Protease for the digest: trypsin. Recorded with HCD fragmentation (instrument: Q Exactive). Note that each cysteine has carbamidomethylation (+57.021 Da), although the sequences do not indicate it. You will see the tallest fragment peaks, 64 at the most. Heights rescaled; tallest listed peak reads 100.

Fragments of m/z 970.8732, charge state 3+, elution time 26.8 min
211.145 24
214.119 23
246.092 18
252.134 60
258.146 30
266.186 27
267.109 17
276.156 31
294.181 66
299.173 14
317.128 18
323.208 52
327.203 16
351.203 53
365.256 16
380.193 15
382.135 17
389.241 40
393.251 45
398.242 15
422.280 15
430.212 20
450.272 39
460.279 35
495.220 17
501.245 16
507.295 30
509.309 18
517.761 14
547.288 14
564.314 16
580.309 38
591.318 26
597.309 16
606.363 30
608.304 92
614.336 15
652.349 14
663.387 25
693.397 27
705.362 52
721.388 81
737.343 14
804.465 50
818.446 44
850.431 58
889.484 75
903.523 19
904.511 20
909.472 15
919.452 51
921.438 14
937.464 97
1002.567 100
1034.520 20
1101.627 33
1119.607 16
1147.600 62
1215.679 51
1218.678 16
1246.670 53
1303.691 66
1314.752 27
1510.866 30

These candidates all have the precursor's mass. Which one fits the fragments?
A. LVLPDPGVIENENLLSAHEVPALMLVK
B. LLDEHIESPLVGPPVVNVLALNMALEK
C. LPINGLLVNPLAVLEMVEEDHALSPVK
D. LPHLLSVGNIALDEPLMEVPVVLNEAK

B, namely LLDEHIESPLVGPPVVNVLALNMALEK. How many b and y ions does each candidate match? 0 for A, 23 for B, 1 for C and 2 for D.

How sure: confident, 99%
Annotated peaks:
- 276.156: y2
- 389.241: y3
- 460.279: y4
- 591.318: y5
- 705.362: y6
- 818.446: y7
- 889.484: y8
- 1002.567: y9
- 1101.627: y10
- 1215.679: y11
- 1314.752: y12
- 1510.866: y14
- 804.465: y15++
- 608.304: b5
- 721.388: b6
- 850.431: b7
- 937.464: b8
- 1034.520: b9
- 517.761: b9++
- 1147.600: b10
- 1246.670: b11
- 1303.691: b12
- 652.349: b12++
- 258.146: y2-H2O
- 919.452: b8-H2O
- 580.309: a5
- 693.397: a6
- 909.472: a8
- 1119.607: a10
- 1218.678: a11
- 211.145: int PL
- 214.119: int VN
- 246.092: int NM
- 252.134: int GPP
- 267.109: int EH
- 294.181: int PPV
- 299.173: int ALN
- 317.128: int NMA
- 327.203: int NVL
- 351.203: int VGPP
- 380.193: int EHI
- 382.135: int DEH
- 393.251: int PPVV
- 398.242: int NVLA
- 430.212: int ALNM
- 495.220: int LDEH
- 507.295: int PPVVN
- 509.309: int PVVNV
- 606.363: int PPVVNV